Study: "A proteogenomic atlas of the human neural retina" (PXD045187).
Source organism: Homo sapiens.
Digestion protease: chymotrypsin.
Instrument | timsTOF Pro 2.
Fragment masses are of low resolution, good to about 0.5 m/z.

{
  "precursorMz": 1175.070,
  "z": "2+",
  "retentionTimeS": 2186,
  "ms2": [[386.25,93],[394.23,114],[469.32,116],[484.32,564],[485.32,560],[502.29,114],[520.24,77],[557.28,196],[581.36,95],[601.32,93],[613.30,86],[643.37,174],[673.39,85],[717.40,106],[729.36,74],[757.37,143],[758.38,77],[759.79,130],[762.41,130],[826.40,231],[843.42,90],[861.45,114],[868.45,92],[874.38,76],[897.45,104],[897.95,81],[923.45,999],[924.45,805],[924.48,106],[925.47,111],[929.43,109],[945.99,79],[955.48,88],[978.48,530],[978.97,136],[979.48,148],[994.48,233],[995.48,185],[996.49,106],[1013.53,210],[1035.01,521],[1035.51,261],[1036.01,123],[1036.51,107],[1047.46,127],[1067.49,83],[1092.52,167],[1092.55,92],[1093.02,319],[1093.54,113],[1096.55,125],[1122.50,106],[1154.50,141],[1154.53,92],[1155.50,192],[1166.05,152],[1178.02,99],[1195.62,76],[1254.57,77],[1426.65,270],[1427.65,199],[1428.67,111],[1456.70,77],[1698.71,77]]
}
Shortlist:
1) NAAKVPADTEVVC[+57.0215]APPTAYIDF: very high
Intensity explained: 47%
Source protein: Triosephosphate isomerase (TPI1, P60174)
Protein positions: 30-51
Species: Homo sapiens
Residues whose order the peaks leave open: N1-V5, A7-T9, E10-V11
Annotated peaks:
394.23,y3
484.32,b5
557.28,y4
581.36,b6
729.36,y6
762.41,b15(2+)
826.40,y7
861.45,b17(2+)
868.45,b9
923.45,y8
978.48,b19(2+)
994.48,y9
995.48,y9 13C
1035.01,b20(2+)
1093.02,b21(2+)
1096.55,b11
1154.50,y10
1166.05,p-H2O(2+)
1195.62,b12
1426.65,b14
1427.65,b14 13C